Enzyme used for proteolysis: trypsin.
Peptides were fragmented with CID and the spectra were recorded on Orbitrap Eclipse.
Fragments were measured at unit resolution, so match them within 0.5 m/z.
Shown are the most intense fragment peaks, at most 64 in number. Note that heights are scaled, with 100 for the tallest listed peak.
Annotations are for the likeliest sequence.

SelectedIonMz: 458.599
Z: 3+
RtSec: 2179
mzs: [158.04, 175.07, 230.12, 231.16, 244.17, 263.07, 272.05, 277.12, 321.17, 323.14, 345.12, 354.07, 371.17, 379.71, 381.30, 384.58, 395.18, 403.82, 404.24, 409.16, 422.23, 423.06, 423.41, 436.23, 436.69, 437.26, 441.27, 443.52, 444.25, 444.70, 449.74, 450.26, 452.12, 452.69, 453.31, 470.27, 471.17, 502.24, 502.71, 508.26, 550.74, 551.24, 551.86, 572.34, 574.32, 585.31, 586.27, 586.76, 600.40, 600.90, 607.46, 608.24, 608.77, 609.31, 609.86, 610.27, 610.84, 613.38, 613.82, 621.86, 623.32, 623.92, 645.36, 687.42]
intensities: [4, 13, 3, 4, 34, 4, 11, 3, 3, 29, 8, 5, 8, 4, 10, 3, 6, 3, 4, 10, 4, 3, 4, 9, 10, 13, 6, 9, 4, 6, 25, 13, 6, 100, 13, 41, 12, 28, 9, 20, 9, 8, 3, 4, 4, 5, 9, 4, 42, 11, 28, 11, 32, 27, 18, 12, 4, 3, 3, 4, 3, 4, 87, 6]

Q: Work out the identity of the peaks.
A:
175.07  y1 +R
371.17  y3 +PV
470.27  y4 +V
502.24  b7++
550.74  b8++ +P
600.40  b9++ +V
586.27  b3-NH3
471.17  y4 isotope

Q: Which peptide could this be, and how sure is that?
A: [TMTpro]-RAAGEDVPVR [0.99]